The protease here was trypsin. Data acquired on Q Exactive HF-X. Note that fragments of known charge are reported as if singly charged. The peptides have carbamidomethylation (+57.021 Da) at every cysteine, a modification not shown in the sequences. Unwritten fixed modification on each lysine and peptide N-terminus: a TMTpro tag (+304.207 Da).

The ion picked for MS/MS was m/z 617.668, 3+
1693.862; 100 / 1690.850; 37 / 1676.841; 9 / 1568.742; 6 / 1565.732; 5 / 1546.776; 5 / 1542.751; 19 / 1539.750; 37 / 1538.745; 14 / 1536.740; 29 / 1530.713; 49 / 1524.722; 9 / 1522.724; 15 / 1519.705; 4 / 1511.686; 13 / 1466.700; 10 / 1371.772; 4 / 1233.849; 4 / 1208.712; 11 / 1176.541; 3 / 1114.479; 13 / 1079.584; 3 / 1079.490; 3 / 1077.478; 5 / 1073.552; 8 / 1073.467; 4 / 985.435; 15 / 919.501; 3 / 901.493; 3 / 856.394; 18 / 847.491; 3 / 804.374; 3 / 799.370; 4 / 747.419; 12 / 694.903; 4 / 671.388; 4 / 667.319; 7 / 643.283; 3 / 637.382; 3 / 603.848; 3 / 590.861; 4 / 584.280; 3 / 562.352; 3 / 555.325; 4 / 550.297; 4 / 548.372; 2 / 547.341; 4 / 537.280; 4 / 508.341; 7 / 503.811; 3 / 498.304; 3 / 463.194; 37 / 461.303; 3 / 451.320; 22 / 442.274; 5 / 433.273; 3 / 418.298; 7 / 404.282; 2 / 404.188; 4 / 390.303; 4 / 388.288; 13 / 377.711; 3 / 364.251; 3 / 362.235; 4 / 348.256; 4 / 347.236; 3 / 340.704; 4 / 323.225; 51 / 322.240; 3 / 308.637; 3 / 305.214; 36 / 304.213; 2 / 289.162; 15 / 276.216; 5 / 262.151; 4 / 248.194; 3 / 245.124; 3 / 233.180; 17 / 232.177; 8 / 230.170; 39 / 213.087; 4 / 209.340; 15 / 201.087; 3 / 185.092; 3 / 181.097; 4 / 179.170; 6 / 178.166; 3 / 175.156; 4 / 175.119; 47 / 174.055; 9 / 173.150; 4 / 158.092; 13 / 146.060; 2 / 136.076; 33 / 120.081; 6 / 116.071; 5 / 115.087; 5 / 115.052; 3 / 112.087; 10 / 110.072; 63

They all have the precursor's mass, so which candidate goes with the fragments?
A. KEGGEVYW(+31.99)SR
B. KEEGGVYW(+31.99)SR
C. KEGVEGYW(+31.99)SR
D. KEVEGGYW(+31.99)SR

Option B. b and y ions with a match: 8 for A, 11 for B, 7 for C and 7 for D.

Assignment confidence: good, 90%
Assigned peaks:
175.119,y1
262.151,y2
643.283,y4
799.370,y6
856.394,y7
985.435,y8
1114.479,y9
498.304,b3^2
555.325,b5^2
1208.712,b6
1371.772,b7
158.092,y1-NH3
245.124,y2-NH3
463.194,y3-NH3
112.087,immonium R-NH3
136.076,immonium Y
305.214,whole tag